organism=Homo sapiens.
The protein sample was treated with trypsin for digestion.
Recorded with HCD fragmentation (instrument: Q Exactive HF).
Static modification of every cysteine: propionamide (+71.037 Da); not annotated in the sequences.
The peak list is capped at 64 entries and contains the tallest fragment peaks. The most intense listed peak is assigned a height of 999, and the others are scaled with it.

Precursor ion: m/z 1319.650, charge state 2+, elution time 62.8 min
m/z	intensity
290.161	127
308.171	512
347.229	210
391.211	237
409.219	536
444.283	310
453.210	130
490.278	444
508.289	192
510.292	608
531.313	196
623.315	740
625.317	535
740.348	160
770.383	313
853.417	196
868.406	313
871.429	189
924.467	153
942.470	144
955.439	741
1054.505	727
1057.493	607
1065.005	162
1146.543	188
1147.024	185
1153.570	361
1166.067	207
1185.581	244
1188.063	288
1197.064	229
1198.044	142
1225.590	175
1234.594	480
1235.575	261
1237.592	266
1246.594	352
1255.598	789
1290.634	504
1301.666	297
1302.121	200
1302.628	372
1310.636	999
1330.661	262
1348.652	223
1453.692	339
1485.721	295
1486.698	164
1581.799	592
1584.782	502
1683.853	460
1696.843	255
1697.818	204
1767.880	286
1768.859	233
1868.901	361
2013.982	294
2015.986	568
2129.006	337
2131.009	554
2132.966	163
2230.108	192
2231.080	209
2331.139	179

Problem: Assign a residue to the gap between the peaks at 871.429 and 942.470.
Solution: The peaks are 71.041 apart, matching alanine (A) with residue mass 71.037.

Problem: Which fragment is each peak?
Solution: {"347.23": "y3 +TVK", "510.29": "y4 +Y", "625.32": "y5 +D", "740.35": "y6 +D", "868.41": "y8 +GA", "955.44": "y9 +S", "1054.51": "y10 +V", "1153.57": "y11 +V", "1290.63": "y12 +H", "1453.69": "y13 +Y", "1581.80": "y14 +K", "1696.84": "y15 +D", "1767.88": "y16 +A", "1868.90": "y17 +T", "2015.99": "y18 +F", "2131.01": "y19 +D", "2230.11": "y20 +V", "2331.14": "y21 +T", "1166.07": "y21++", "1234.59": "y22++ +H", "308.17": "b3 +AVH", "409.22": "b4 +T", "508.29": "b5 +V", "623.32": "b6 +D", "770.38": "b7 +F", "871.43": "b8 +T", "942.47": "b9 +A", "1057.49": "b10 +D", "1185.58": "b11 +K", "1348.65": "b12 +Y", "1485.72": "b13 +H", "1584.78": "b14 +V", "1683.85": "b15 +V", "2013.98": "b19", "2129.01": "b20 +D", "1065.01": "b20++", "1146.54": "b21++ +Y", "1197.06": "b22++ +T", "1246.59": "b23++ +V", "1225.59": "y22-H2O++", "290.16": "b3-H2O", "391.21": "b4-H2O", "490.28": "b5-H2O", "853.42": "b8-H2O", "924.47": "b9-H2O", "1330.66": "b12-H2O", "1188.06": "b22-H2O++", "1237.59": "b23-H2O++", "1310.64": "parent-H2O++", "453.21": "int. HTVD"}

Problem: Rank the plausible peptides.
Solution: AVHTVDFTADKYHVVSGADDYTVK, probability 0.99

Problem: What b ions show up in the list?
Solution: b3, b4, b5, b6, b7, b8, b9, b10, b11, b12, b13, b14, b15, b19, b20, b21, b22 and b23.

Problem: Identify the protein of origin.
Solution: U3 small nucleolar RNA-associated protein 15 homolog (UTP15, Q8TED0), residues 124 to 147.